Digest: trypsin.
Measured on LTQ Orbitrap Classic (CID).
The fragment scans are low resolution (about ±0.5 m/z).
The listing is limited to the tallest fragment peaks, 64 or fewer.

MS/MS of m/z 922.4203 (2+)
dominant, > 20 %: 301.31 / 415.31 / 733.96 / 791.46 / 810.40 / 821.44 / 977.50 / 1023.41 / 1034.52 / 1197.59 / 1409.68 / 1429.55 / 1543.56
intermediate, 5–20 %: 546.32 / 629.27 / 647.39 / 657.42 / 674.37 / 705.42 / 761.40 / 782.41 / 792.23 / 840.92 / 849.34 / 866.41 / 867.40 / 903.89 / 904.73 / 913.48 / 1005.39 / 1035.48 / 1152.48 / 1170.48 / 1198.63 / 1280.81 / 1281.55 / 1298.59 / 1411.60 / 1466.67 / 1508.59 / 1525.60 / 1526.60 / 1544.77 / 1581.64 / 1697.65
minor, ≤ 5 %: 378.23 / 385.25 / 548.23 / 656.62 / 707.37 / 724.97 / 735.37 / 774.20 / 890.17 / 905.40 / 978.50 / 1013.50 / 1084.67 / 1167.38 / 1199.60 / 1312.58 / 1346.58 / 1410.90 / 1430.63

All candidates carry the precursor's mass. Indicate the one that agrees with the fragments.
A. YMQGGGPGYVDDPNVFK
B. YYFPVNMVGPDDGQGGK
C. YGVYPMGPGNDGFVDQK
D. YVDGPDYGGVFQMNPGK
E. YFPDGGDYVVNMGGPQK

The answer is YVDGPDYGGVFQMNPGK, option D. The b and y ions that match come to 2 for A, 3 for B, 2 for C, 27 for D and 4 for E.

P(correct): 99%
Peak labels: y3 301.31; b3 378.23; y4 415.31; y5 546.32; b6-18 629.27; b6 647.39; y6 674.37; y13(2+) 705.42; y14-18(2+) 724.97; y14(2+) 733.96; a7 or y15-18(2+) 782.41; y15(2+) 791.46; b7 810.40; y7 821.44; y16(2+) 840.92; b8-18 849.34; b8 867.40; p-18(2+) 913.48; y9 977.50; y9 13C 978.50; b10-18 1005.39; b10 1023.41; y10 1034.52; y10 13C 1035.48; b11-18 1152.48; b11 1170.48; y11 1197.59; y11 13C 1198.63; b12-17 1281.55; b12 1298.59; y12 1312.58; y13 1409.68; b13-18 1411.60; b13 1429.55; b13 13C 1430.63; y14 1466.67; b14-18 1525.60; b14-18 13C 1526.60; b14 1543.56; y15 1581.64; b16 1697.65